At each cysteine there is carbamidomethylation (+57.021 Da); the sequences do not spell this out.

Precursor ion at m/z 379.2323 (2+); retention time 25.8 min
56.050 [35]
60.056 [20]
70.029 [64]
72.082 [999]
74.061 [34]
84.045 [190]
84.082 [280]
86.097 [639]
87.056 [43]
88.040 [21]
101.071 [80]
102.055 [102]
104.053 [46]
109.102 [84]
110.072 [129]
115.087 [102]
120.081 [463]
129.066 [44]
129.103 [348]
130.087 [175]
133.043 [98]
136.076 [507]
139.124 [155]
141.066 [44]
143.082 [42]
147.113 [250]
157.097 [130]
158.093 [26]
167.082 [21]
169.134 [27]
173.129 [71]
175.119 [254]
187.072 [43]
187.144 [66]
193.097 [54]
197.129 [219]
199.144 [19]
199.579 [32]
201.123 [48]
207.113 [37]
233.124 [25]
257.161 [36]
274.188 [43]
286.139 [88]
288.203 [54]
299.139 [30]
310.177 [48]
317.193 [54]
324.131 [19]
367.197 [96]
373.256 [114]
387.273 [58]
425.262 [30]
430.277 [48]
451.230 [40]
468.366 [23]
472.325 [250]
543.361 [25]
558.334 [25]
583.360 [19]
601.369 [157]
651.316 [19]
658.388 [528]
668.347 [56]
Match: VGEVVVR, firm
Modified residues: none
Molecular formula: C33H60N10O10
Calculated mass: 756.4494 Da
Explained intensity: 43%
Cleavages seen: 6 of 6
Peak identities: 72.082 is immonium V, 84.045 is immonium E-H2O, 102.055 is immonium E, 129.103 is a2+, 157.097 is b2+, 158.093 is y1-NH3+, 175.119 is y1+, 257.161 is y2-NH3+, 274.188 is y2+, 286.139 is b3+, 367.197 is b4-H2O+, 373.256 is y3+, 472.325 is y4+, 583.360 is y5-H2O+, 601.369 is y5+, 658.388 is y6+

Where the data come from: The sample under study is from Schistosoma mansoni. Conditions of this sample: material: esophageal fragment; time: adult, 45 days after mouse infection. Peptides were produced with trypsin as the protease.